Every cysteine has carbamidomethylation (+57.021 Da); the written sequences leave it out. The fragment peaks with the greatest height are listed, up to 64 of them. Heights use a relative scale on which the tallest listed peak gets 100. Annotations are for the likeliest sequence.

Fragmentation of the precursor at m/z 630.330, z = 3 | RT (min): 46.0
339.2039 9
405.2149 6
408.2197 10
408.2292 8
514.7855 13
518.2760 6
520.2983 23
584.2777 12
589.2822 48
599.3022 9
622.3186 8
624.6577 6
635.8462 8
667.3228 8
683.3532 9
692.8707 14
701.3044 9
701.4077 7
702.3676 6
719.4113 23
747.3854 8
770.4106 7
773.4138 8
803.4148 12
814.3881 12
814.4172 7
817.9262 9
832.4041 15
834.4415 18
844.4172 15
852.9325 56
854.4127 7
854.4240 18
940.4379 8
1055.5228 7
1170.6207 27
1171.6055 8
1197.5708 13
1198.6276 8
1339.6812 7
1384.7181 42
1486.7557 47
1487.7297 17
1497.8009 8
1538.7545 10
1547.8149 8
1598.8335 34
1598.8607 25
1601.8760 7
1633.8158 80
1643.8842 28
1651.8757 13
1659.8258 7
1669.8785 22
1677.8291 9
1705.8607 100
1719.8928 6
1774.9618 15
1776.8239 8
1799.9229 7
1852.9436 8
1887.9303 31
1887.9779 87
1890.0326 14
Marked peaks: 622.32 y(10)++, 624.66 parent-NH3+++, 701.41 y(6)-H2O+, 719.41 y(6)+, 844.42 y(15)-NH3++, 852.93 y(15)++, 1486.76 y(13)+, 1633.82 y(14)+, 1799.92 y(16)-H2O+
Putative IDs:
  ALAFSGVHCINPTIFNK (prob. 90%)
Modifications: only the fixed ones; Formula: C86H133N23O23S; Calculated mass: 1887.9665 Da; Cleavages seen: 5 of 16; Protein: Nucleotidyltransferase family protein (D1631_02160, A0A3M7TCS5); Precursor neutral mass: 1887.968 Da

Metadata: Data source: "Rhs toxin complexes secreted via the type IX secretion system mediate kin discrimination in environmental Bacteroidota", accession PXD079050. The material is from Chryseobacterium nematophagum. Sample conditions: material: culture supernatant (secreted proteins); time: overnight culture; extract: TCA precipitation. The digesting enzyme was trypsin. Data acquired on timsTOF HT.